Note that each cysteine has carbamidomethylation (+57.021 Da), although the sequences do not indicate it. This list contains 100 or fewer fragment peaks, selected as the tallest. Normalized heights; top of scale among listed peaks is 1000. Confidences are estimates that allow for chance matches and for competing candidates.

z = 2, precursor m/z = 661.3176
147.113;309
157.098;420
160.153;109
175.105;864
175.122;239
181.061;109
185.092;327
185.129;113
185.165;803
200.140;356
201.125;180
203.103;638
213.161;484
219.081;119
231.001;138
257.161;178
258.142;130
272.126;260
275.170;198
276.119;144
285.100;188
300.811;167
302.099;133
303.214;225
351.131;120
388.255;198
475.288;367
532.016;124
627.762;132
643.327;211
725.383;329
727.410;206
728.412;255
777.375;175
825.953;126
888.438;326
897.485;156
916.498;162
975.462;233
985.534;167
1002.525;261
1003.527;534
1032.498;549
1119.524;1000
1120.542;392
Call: TTSGSYSYSIQK (near certain, 99%)
Chemical formula: C57H88N14O22
Calculated mass: 1320.6198 Da
Protein's organism: Rattus norvegicus
Neutral mass: 1320.621 Da
Cleavage: one end was not made by the enzyme
Order taken from the database: G4-S5, S7-Y8
Peak assignments: 147.113 is y1, 175.105 is a2, 185.092 is b2-18, 201.125 is internal SI, 203.103 is b2, 257.161 is y2-18, 258.142 is y2-17, 272.126 is b3-18, 275.170 is y2, 388.255 is y3, 475.288 is y4, 725.383 is y6, 888.438 is y7, 1032.498 is y9, 1119.524 is y10

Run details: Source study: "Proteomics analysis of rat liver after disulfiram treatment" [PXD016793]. Source organism: Rattus norvegicus. Conditions of this sample: strain: Sprague-Dawley; material: liver; treatment: none (standard diet alone); dose: 0 mg/kg body weight; medium: standard diet; time: 12 weeks. Digestion: trypsin. Setup: Q Exactive, HCD.